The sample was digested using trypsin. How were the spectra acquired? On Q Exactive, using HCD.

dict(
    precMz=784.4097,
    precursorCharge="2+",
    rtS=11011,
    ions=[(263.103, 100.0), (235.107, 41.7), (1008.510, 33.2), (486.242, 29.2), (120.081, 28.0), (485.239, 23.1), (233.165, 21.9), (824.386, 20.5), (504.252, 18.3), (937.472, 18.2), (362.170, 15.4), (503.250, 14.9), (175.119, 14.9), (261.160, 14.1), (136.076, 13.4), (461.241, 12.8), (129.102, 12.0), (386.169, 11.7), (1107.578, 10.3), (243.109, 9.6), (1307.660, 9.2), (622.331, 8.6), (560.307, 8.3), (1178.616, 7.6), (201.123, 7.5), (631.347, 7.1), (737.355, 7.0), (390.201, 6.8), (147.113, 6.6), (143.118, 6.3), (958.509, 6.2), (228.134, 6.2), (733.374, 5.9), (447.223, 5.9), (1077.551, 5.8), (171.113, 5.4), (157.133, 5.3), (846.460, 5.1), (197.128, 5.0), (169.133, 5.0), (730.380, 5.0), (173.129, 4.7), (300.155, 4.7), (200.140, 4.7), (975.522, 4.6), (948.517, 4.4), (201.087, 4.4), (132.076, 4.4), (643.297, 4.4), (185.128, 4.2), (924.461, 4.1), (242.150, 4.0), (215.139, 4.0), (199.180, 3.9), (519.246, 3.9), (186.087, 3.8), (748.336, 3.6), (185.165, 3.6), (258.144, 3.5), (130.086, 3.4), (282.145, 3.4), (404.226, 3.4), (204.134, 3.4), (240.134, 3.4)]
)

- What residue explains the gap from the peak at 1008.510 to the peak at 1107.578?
  A difference of 99.068 is observed; it matches valine (V), residue mass 99.068.

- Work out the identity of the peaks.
  1008.51 y9
120.08 F immonium
233.17 a2
824.39 y7
937.47 y8
175.12 y1
261.16 b2
461.24 b4
1107.58 y10
1307.66 y12
622.33 y5
560.31 b5
1178.62 y11
631.35 b6
737.36 y6
390.20 b3
300.16 EAV internal
242.15 AVA internal
282.15 EAV-H2O internal
404.23 y3

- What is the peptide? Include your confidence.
  FIEAVALSDAFQTR
ID confidence: 0.99
Alternatives: none found

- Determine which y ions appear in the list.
  y1, y3, y5, y6, y7, y8, y9, y10, y11 and y12.

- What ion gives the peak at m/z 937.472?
  At m/z 937.472: y8, corresponding to the last 8 residues (LSDAFQTR), charge 1+.

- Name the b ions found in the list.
  b2, b3, b4, b5 and b6.